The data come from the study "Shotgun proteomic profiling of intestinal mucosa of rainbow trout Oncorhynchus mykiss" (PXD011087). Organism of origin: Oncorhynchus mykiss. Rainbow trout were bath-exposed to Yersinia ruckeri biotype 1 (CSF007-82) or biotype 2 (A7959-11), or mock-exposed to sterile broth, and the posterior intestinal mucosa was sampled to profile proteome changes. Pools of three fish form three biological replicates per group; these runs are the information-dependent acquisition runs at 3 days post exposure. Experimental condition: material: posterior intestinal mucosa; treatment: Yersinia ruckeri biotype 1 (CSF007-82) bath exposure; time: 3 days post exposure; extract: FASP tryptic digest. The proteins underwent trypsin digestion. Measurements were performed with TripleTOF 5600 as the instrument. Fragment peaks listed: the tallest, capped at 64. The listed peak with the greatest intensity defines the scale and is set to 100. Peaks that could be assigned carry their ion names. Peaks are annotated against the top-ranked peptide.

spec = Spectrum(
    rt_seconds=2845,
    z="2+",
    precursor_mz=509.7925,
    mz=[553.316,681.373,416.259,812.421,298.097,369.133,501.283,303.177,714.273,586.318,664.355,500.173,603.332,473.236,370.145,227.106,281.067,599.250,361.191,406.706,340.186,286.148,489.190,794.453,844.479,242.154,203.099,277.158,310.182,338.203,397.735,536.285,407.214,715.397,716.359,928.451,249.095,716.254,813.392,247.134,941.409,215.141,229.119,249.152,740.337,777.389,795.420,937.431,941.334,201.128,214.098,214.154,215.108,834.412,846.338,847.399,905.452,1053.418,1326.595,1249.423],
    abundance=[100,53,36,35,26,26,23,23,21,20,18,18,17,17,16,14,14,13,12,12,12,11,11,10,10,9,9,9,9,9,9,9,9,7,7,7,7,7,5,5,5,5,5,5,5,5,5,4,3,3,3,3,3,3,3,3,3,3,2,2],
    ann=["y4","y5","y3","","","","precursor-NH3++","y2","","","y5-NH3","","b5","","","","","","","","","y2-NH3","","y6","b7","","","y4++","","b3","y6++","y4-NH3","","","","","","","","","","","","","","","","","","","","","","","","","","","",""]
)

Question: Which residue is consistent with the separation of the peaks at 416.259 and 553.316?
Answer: Subtraction gives 137.057, which matches the residue mass of histidine (H) (137.059).

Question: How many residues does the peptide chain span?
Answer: Peptide length = 8 residues.

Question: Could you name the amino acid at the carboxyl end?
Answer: R = arginine.

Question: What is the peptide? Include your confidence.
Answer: [-17.0265]-QILQHLQR
ID confidence: near certain, 99%
Also possible: none